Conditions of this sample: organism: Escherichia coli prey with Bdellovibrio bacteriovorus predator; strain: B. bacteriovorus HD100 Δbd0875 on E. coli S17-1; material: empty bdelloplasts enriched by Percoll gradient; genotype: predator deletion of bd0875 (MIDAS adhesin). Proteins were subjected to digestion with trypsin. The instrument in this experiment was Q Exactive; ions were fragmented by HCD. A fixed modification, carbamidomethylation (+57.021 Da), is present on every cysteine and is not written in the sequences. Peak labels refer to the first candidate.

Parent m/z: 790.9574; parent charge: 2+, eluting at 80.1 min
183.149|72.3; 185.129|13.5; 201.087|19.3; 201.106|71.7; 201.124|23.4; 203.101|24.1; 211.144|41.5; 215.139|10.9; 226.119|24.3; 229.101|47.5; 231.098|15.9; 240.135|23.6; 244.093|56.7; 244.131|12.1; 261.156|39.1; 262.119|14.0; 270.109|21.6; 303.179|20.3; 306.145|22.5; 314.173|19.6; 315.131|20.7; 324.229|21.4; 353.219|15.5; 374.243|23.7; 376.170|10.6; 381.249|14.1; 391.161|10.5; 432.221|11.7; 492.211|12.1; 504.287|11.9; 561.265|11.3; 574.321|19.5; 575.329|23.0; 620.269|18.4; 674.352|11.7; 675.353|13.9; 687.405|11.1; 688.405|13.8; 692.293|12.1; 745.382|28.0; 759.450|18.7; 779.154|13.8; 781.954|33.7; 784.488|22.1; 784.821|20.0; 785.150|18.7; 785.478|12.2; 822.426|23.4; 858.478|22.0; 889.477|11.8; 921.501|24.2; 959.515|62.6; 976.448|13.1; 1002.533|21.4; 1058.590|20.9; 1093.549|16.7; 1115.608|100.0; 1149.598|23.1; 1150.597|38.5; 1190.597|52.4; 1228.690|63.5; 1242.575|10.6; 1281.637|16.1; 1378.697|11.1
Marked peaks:
240.14,b3
303.18,y2
314.17,internal ALE
324.23,internal PIL
353.22,b4
381.25,internal PILG
432.22,y3
561.27,y4
674.35,y5
745.38,y6
781.95,precursor-H2O(2+)
858.48,y7
959.52,y8
1058.59,y9
1115.61,y10
1228.69,y11
Rank 1: AAPILGVTLALEEQR
Confidence in the match: 0.99
Mods: none
Elemental formula: C70H121N19O22
Theoretical neutral mass: 1579.8934 Da
Precursor error: +4.4 ppm
Matched intensity: 30%
Bond coverage: 11 of 14
Measured neutral mass: 1579.900 Da
Order taken from the database: A1-P3, Q14-R15